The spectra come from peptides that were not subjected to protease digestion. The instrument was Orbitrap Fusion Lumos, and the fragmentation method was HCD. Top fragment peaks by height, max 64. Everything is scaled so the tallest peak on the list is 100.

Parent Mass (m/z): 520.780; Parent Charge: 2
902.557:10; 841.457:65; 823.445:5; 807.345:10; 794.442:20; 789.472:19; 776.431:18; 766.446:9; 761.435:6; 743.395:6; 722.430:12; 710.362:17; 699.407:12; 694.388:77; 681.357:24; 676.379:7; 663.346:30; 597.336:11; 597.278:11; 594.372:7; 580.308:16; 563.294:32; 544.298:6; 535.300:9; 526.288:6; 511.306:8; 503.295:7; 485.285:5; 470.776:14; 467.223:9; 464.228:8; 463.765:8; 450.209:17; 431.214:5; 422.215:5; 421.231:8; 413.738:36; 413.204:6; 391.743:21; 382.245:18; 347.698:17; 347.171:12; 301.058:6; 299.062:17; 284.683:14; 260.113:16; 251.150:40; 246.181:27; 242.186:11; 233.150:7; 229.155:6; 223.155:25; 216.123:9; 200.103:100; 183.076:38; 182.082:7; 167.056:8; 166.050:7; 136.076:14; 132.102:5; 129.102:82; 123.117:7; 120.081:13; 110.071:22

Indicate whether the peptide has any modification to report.
Modifications to report: none.

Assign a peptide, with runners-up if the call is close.
AQFPSQHLI (high, 99%)

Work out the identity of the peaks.
132.102: y(1) | 382.245: y(3) | 597.336: y(5) | 694.388: y(6) | 347.698: y(6)²⁺ | 841.457: y(7) | 421.231: y(7)²⁺ | 200.103: b(2) | 347.171: b(3) | 580.308: y(5)-NH3 | 676.379: y(6)-H2O | 823.445: y(7)-H2O | 183.076: b(2)-NH3 | 450.209: internal PSQH | 563.294: internal PSQHL | 110.071: immonium H | 120.081: immonium F
Probably mixed in: HLTDITLKV, 2+, precursor 520.31. Ions: 246.181: y(2) | 251.150: b(2) | 467.223: b(4) | 681.357: b(6) | 789.472: y(7) | 794.442: b(7) | 902.557: y(8)